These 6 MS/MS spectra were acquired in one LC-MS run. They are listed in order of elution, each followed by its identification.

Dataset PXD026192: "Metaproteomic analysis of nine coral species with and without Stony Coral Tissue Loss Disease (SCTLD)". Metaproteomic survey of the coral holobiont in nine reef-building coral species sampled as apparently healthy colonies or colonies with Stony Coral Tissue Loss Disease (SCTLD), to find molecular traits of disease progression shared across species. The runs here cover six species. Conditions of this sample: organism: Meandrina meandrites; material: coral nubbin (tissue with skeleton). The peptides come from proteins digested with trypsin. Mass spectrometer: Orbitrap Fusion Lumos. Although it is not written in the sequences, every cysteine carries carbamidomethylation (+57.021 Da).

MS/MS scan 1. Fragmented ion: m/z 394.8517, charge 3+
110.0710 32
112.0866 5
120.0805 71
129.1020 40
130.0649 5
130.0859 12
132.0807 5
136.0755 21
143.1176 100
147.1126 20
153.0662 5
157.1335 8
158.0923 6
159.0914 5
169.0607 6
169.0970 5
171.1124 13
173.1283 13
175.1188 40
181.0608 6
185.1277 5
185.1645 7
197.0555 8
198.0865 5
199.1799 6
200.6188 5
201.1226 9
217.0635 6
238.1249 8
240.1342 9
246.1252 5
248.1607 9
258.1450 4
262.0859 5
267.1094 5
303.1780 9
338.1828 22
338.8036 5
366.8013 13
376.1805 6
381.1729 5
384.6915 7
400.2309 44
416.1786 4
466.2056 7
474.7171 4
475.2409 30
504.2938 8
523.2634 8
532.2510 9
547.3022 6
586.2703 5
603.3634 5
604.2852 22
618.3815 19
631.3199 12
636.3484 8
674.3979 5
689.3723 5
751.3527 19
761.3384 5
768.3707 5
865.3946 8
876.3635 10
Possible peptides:
#1 GLM[+15.9949]NFEHYR (99%)
Share of listed intensity explained: 51%; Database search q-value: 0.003; Precursor neutral mass: 1181.533 Da
Identified fragments:
110.0710 32 immonium H
112.0866 5 immonium R-NH3
120.0805 71 immonium F
129.1020 40 ?
130.0649 5 ?
130.0859 12 ?
132.0807 5 ?
136.0755 21 immonium Y
143.1176 100 a2
147.1126 20 ?
153.0662 5 ?
157.1335 8 ?
158.0923 6 y1-NH3
159.0914 5 ?
169.0607 6 ?
169.0970 5 ?
171.1124 13 b2
173.1283 13 ?
175.1188 40 y1
181.0608 6 ?
185.1277 5 ?
185.1645 7 ?
197.0555 8 ?
198.0865 5 ?
199.1799 6 ?
200.6188 5 ?
201.1226 9 ?
217.0635 6 ?
238.1249 8 y3++
240.1342 9 ?
246.1252 5 ?
248.1607 9 ?
258.1450 4 ?
262.0859 5 M[+15.9949]N internal
267.1094 5 EH internal
303.1780 9 ?
338.1828 22 y2
338.8036 5 ?
366.8013 13 ?
376.1805 6 y5++
381.1729 5 ?
384.6915 7 ?
400.2309 44 ?
416.1786 4 ?
466.2056 7 ?
474.7171 4 ?
475.2409 30 y3
504.2938 8 ?
523.2634 8 ?
532.2510 9 ?
547.3022 6 ?
586.2703 5 y4-H2O
603.3634 5 ?
604.2852 22 y4
618.3815 19 ?
631.3199 12 ?
636.3484 8 ?
674.3979 5 ?
689.3723 5 ?
751.3527 19 y5
761.3384 5 ?
768.3707 5 ?
865.3946 8 y6
876.3635 10 ?

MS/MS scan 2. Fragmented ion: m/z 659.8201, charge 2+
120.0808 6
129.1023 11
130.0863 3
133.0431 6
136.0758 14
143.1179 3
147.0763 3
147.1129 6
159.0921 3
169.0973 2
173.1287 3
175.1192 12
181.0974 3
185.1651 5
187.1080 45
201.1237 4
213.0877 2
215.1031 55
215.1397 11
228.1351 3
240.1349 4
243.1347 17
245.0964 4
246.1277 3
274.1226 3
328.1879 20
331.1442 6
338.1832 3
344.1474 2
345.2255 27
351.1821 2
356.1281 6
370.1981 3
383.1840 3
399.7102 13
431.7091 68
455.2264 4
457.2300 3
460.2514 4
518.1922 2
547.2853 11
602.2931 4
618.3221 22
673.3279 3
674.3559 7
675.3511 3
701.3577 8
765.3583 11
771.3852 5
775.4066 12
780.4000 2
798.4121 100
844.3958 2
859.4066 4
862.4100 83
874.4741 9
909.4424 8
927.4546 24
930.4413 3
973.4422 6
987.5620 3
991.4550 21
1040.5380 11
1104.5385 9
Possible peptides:
#1 DVIEPM[+15.9949]ASDGLR (99%)
Share of listed intensity explained: 78%; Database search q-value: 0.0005; Precursor neutral mass: 1317.626 Da
Identified fragments:
120.0808 6 ?
129.1023 11 ?
130.0863 3 ?
133.0431 6 ?
136.0758 14 ?
143.1179 3 ?
147.0763 3 ?
147.1129 6 ?
159.0921 3 ?
169.0973 2 ?
173.1287 3 ?
175.1192 12 y1
181.0974 3 ?
185.1651 5 ?
187.1080 45 a2
201.1237 4 ?
213.0877 2 ?
215.1031 55 b2
215.1397 11 IE-CO internal
228.1351 3 ?
240.1349 4 ?
243.1347 17 IE internal
245.0964 4 PM[+15.9949] internal
246.1277 3 ?
274.1226 3 ?
328.1879 20 b3
331.1442 6 ?
338.1832 3 ?
344.1474 2 ?
345.2255 27 y3
351.1821 2 y7-CH4SO++
356.1281 6 ?
370.1981 3 ?
383.1840 3 y7++
399.7102 13 y8-CH4SO++
431.7091 68 y8++
455.2264 4 ?
457.2300 3 b4
460.2514 4 y4
518.1922 2 PM[+15.9949]ASD internal
547.2853 11 y5
602.2931 4 ?
618.3221 22 y6
673.3279 3 ?
674.3559 7 ?
675.3511 3 ?
701.3577 8 y7-CH4SO
765.3583 11 y7
771.3852 5 ?
775.4066 12 ?
780.4000 2 ?
798.4121 100 y8-CH4SO
844.3958 2 y8-H2O
859.4066 4 ?
862.4100 83 y8
874.4741 9 ?
909.4424 8 ?
927.4546 24 y9-CH4SO
930.4413 3 ?
973.4422 6 y9-H2O
987.5620 3 ?
991.4550 21 y9
1040.5380 11 y10-CH4SO
1104.5385 9 y10

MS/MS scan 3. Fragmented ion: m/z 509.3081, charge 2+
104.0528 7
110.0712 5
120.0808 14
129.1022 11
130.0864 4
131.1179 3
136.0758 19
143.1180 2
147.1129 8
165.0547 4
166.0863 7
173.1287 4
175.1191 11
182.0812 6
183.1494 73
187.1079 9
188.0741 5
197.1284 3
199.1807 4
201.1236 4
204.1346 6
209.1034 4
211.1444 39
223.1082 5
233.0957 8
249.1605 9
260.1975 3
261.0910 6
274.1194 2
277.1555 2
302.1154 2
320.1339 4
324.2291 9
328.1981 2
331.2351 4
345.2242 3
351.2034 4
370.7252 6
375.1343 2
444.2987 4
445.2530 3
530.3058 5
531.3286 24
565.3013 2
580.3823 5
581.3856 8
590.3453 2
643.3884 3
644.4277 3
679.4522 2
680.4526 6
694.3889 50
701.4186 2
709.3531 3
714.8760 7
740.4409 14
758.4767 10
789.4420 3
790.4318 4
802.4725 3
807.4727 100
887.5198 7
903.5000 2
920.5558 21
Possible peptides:
#1 PILYSVVAR (99%)
Share of listed intensity explained: 61%; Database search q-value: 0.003; Precursor neutral mass: 1016.602 Da
Identified fragments:
104.0528 7 ?
110.0712 5 ?
120.0808 14 ?
129.1022 11 ?
130.0864 4 ?
131.1179 3 ?
136.0758 19 immonium Y
143.1180 2 ?
147.1129 8 ?
165.0547 4 ?
166.0863 7 ?
173.1287 4 ?
175.1191 11 y1
182.0812 6 ?
183.1494 73 a2
187.1079 9 SV internal
188.0741 5 ?
197.1284 3 ?
199.1807 4 ?
201.1236 4 ?
204.1346 6 ?
209.1034 4 ?
211.1444 39 b2
223.1082 5 ?
233.0957 8 ?
249.1605 9 LY-CO internal
260.1975 3 ?
261.0910 6 ?
274.1194 2 ?
277.1555 2 LY internal
302.1154 2 ?
320.1339 4 ?
324.2291 9 b3
328.1981 2 y3-NH3
331.2351 4 ?
345.2242 3 y3
351.2034 4 ?
370.7252 6 ?
375.1343 2 ?
444.2987 4 y4
445.2530 3 ?
530.3058 5 ?
531.3286 24 y5
565.3013 2 ?
580.3823 5 ?
581.3856 8 ?
590.3453 2 ?
643.3884 3 ?
644.4277 3 ?
679.4522 2 ?
680.4526 6 ?
694.3889 50 y6
701.4186 2 ?
709.3531 3 ?
714.8760 7 ?
740.4409 14 ?
758.4767 10 ?
789.4420 3 ?
790.4318 4 ?
802.4725 3 ?
807.4727 100 y7
887.5198 7 ?
903.5000 2 ?
920.5558 21 y8

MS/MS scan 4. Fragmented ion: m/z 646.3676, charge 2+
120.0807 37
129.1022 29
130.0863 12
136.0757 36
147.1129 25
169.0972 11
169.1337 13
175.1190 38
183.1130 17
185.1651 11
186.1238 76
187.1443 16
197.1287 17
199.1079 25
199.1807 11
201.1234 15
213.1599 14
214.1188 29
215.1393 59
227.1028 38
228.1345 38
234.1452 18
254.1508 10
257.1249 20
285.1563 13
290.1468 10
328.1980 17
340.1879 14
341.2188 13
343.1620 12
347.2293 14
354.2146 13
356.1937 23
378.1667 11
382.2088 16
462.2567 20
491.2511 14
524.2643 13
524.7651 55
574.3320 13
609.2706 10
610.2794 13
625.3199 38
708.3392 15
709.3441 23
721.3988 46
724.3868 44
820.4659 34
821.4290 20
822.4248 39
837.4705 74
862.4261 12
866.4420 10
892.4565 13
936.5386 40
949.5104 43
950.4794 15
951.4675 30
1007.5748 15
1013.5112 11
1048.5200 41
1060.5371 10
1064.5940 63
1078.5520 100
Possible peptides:
#1 GAVGAVLVYDLSK (99%)
Share of listed intensity explained: 34%; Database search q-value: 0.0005; Precursor neutral mass: 1290.721 Da
Identified fragments:
120.0807 37 ?
129.1022 29 y1-H2O
130.0863 12 y1-NH3
136.0757 36 immonium Y
147.1129 25 y1
169.0972 11 ?
169.1337 13 ?
175.1190 38 ?
183.1130 17 ?
185.1651 11 ?
186.1238 76 ?
187.1443 16 ?
197.1287 17 ?
199.1079 25 ?
199.1807 11 ?
201.1234 15 ?
213.1599 14 ?
214.1188 29 ?
215.1393 59 ?
227.1028 38 ?
228.1345 38 b3
234.1452 18 y2
254.1508 10 ?
257.1249 20 ?
285.1563 13 b4
290.1468 10 ?
328.1980 17 a5
340.1879 14 ?
341.2188 13 GAVL internal
343.1620 12 ?
347.2293 14 y3
354.2146 13 ?
356.1937 23 b5
378.1667 11 VYD internal
382.2088 16 ?
462.2567 20 y4
491.2511 14 LVYD internal
524.2643 13 ?
524.7651 55 ?
574.3320 13 ?
609.2706 10 ?
610.2794 13 ?
625.3199 38 y5
708.3392 15 ?
709.3441 23 ?
721.3988 46 ?
724.3868 44 y6
820.4659 34 ?
821.4290 20 ?
822.4248 39 ?
837.4705 74 y7
862.4261 12 ?
866.4420 10 ?
892.4565 13 ?
936.5386 40 y8
949.5104 43 ?
950.4794 15 ?
951.4675 30 ?
1007.5748 15 y9
1013.5112 11 ?
1048.5200 41 ?
1060.5371 10 ?
1064.5940 63 y10
1078.5520 100 ?

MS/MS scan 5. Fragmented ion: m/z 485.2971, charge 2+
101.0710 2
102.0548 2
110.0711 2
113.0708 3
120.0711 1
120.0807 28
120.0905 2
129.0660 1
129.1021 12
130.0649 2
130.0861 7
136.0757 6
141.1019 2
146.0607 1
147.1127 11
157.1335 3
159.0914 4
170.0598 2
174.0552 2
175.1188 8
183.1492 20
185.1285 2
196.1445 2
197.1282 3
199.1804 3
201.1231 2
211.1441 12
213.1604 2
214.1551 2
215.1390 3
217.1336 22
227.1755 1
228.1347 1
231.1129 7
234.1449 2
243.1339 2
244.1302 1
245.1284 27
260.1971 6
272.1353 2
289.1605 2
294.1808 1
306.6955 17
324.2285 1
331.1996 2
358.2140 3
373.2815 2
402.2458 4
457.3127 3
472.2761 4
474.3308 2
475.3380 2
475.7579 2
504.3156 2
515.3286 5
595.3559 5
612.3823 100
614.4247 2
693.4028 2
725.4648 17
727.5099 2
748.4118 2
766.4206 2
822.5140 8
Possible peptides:
#1 FPIPLINR (99%)
Share of listed intensity explained: 69%; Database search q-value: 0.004; Precursor neutral mass: 968.580 Da
Identified fragments:
101.0710 2 ?
102.0548 2 ?
110.0711 2 ?
113.0708 3 ?
120.0711 1 ?
120.0807 28 immonium F
120.0905 2 ?
129.0660 1 ?
129.1021 12 ?
130.0649 2 ?
130.0861 7 ?
136.0757 6 ?
141.1019 2 ?
146.0607 1 ?
147.1127 11 ?
157.1335 3 ?
159.0914 4 ?
170.0598 2 ?
174.0552 2 ?
175.1188 8 y1
183.1492 20 PI-CO internal
185.1285 2 ?
196.1445 2 ?
197.1282 3 ?
199.1804 3 LI-CO internal
201.1231 2 ?
211.1441 12 PI internal
213.1604 2 ?
214.1551 2 ?
215.1390 3 ?
217.1336 22 a2
227.1755 1 LI internal
228.1347 1 IN internal
231.1129 7 ?
234.1449 2 ?
243.1339 2 ?
244.1302 1 ?
245.1284 27 b2
260.1971 6 ?
272.1353 2 y2-NH3
289.1605 2 y2
294.1808 1 ?
306.6955 17 y5++
324.2285 1 IPL internal
331.1996 2 ?
358.2140 3 b3
373.2815 2 ?
402.2458 4 y3
457.3127 3 ?
472.2761 4 ?
474.3308 2 ?
475.3380 2 ?
475.7579 2 ?
504.3156 2 ?
515.3286 5 y4
595.3559 5 y5-NH3
612.3823 100 y5
614.4247 2 ?
693.4028 2 ?
725.4648 17 y6
727.5099 2 ?
748.4118 2 ?
766.4206 2 ?
822.5140 8 y7

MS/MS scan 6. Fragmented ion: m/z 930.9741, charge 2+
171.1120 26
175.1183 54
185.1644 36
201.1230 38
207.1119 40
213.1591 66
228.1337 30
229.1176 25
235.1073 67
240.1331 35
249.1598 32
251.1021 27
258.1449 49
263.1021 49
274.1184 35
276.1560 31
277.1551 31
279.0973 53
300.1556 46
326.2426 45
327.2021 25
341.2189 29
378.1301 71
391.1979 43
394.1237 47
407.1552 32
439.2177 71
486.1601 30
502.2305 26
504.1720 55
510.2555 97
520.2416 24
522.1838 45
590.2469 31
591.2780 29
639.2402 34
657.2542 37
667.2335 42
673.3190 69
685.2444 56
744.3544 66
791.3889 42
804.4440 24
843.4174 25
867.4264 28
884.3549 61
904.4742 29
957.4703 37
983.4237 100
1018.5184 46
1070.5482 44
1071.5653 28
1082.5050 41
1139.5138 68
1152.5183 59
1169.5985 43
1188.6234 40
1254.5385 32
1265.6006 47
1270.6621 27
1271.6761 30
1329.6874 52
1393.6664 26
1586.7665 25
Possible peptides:
#1 KFDEATVLNVAYAYEK (99%)
Share of listed intensity explained: 31%; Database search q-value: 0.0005; Precursor neutral mass: 1859.934 Da
Identified fragments:
171.1120 26 ?
175.1183 54 ?
185.1644 36 ?
201.1230 38 ?
207.1119 40 ?
213.1591 66 ?
228.1337 30 ?
229.1176 25 ?
235.1073 67 ?
240.1331 35 ?
249.1598 32 ?
251.1021 27 ?
258.1449 49 y2-H2O
263.1021 49 ?
274.1184 35 ?
276.1560 31 y2
277.1551 31 ?
279.0973 53 ?
300.1556 46 ?
326.2426 45 ?
327.2021 25 VLN internal
341.2189 29 ?
378.1301 71 ?
391.1979 43 b3
394.1237 47 ?
407.1552 32 ?
439.2177 71 y3
486.1601 30 ?
502.2305 26 b4-H2O
504.1720 55 ?
510.2555 97 y4
520.2416 24 b4
522.1838 45 ?
590.2469 31 ?
591.2780 29 b5
639.2402 34 ?
657.2542 37 ?
667.2335 42 ?
673.3190 69 y5
685.2444 56 ?
744.3544 66 y6
791.3889 42 b7
804.4440 24 ?
843.4174 25 y7
867.4264 28 ?
884.3549 61 ?
904.4742 29 b8
957.4703 37 y8
983.4237 100 ?
1018.5184 46 b9
1070.5482 44 y9
1071.5653 28 ?
1082.5050 41 ?
1139.5138 68 ?
1152.5183 59 ?
1169.5985 43 ?
1188.6234 40 b11
1254.5385 32 ?
1265.6006 47 ?
1270.6621 27 y11
1271.6761 30 y11 isotope
1329.6874 52 ?
1393.6664 26 ?
1586.7665 25 ?